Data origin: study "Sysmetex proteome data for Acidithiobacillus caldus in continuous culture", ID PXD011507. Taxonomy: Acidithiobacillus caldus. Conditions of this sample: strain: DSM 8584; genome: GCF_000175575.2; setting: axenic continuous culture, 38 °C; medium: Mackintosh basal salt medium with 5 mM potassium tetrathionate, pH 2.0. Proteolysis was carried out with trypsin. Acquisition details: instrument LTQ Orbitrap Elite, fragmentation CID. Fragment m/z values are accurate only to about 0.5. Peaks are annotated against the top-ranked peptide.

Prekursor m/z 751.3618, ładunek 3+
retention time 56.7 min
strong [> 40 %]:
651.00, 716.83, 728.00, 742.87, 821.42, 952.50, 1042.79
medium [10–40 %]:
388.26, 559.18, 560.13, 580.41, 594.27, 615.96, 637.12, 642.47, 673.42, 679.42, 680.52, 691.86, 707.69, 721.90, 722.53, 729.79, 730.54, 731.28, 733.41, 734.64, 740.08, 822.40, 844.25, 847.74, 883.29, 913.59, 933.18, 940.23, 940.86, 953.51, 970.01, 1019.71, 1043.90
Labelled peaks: y20+++ (728.00), b14-H2O++ (742.87), y9 (952.50), b12++ (651.00), y19++ (1042.79), y8 (821.42), y17++ (940.86), y6 (679.42), y16++ (883.29), b6 (559.18), y4 (388.26), y9 M+1 (953.51), b17++ (933.18), y15++ (847.74), b11++ (594.27), b8 (731.28), y7-NH3 (733.41), y8 M+1 (822.40), b6 M+1 (560.13)
Ranked matches: {"APGFDAGDRNWIMAAYQPSGK": "99%"}
Modified residues: none
Elemental formula: C100H146N28O30S
Calculated monoisotopic mass: 2251.0480 Da
Explained intensity: 62%
Bond coverage: 11 of 20
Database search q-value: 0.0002
Protein's organism: Acidithiobacillus caldus